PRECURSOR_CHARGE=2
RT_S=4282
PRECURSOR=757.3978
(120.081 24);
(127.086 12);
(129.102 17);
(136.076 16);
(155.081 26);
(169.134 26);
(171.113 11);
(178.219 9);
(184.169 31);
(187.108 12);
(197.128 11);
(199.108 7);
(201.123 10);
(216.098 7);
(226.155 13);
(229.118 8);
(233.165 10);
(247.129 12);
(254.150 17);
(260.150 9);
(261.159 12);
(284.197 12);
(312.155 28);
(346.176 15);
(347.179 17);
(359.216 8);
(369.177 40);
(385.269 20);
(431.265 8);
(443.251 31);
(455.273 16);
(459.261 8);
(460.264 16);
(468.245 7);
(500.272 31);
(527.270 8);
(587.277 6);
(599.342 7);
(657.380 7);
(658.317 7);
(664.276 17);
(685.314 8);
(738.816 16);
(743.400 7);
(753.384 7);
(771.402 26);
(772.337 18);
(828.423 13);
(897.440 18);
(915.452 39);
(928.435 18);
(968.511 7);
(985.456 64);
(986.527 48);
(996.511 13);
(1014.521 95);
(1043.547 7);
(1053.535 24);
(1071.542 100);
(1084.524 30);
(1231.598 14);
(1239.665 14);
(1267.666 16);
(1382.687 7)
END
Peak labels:
247.129 → y2
443.251 → y4
500.272 → y5
599.342 → y6
743.400 → y8
587.277 → b5
658.317 → b6
771.402 → b7
828.423 → b8
915.452 → b9
1014.521 → b10
1071.542 → b11
1267.666 → b13
1382.687 → b14
229.118 → y2-H2O
753.384 → b7-H2O
897.440 → b9-H2O
996.511 → b10-H2O
1053.535 → b11-H2O
527.270 → b11-H2O 2+
986.527 → a10
1043.547 → a11
1239.665 → a13
254.150 → internal VGP
312.155 → internal PVD
369.177 → internal GPVD
Rank 1: EATERALGSVGPVDL
Reliability: confident
Mods: none
Molecular formula: C64H108N18O24
Source protein: L-xylulose reductase (DCXR, Q7Z4W1)
Residues: 65-79

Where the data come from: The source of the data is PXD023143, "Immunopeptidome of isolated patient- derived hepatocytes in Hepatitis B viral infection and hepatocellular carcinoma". The sample analysed here came from Homo sapiens. Experimental condition: extract: HLA-I bound peptides (immunoprecipitation). The peptides were measured without protease digestion. The peptide ions were fragmented by HCD; the mass spectrometer was Orbitrap Fusion Lumos.